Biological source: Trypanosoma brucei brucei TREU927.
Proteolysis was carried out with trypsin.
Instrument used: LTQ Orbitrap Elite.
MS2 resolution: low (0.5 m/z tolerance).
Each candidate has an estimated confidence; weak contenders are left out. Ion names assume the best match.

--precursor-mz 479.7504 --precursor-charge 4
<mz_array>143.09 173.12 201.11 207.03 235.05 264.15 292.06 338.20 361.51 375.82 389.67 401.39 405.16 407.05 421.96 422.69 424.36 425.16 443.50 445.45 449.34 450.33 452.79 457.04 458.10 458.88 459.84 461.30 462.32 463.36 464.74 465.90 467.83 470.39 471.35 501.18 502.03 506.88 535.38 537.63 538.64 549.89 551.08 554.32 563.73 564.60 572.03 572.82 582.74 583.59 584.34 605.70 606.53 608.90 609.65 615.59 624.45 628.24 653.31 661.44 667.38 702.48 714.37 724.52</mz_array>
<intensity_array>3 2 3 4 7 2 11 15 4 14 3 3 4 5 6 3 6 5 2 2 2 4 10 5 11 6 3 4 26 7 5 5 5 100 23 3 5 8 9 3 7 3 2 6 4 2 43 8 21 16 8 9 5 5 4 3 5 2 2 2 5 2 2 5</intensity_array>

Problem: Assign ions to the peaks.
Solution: y4 = 470.39 | y6 +PG = 624.45 | y9²⁺ +PPP = 458.10 | y10³⁺ +P = 338.20 | y11²⁺ +G = 535.38 | y16³⁺ = 582.74 | b5 = 653.31 | b6²⁺ +P = 375.82 | b8²⁺ +PG = 452.79 | a2 = 143.09 | a4 = 462.32 | y4 iso1 = 471.35

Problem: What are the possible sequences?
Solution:
#1 GIYRYPPGPPPPPGAHDK - confident, 99%